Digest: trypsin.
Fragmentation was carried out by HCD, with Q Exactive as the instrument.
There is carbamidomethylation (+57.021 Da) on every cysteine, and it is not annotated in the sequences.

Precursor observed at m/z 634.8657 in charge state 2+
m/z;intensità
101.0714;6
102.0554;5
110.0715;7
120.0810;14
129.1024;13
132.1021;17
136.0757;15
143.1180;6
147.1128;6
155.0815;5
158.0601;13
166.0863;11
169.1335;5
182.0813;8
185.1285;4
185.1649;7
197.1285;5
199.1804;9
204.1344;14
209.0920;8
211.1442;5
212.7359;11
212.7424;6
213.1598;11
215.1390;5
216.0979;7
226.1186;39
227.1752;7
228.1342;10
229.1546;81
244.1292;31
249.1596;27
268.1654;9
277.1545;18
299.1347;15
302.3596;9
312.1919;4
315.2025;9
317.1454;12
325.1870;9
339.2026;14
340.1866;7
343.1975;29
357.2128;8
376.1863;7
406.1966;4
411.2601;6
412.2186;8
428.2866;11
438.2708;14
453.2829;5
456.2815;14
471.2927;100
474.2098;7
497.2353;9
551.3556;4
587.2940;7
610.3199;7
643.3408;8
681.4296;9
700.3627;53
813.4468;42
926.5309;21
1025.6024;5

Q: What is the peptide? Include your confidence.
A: GSVVLIGGDPGIGK
Conf.: 99%

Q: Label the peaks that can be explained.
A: 147.1128 (y(1)); 204.1344 (y(2)); 471.2927 (y(5)); 643.3408 (y(7)); 700.3627 (y(8)); 813.4468 (y(9)); 926.5309 (y(10)); 1025.6024 (y(11)); 244.1292 (b(3)); 343.1975 (b(4)); 456.2815 (b(5)); 129.1024 (y(1)-H2O); 357.2128 (y(4)-NH3); 226.1186 (b(3)-H2O); 325.1870 (b(4)-H2O); 438.2708 (b(5)-H2O); 551.3556 (b(6)-H2O); 315.2025 (a(4)); 428.2866 (a(5)); 155.0815 (int. PG); 185.1649 (int. VL-CO); 199.1804 (int. LI-CO); 213.1598 (int. VL); 227.1752 (int. LI); 228.1342 (int. IGG); 268.1654 (int. PGI)

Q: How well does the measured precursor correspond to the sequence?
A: The m/z calculates to 634.8641, so the error is +2.6 ppm.

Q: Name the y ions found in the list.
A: y1, y2, y5, y7, y8, y9, y10 and y11.

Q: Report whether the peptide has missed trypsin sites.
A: Zero.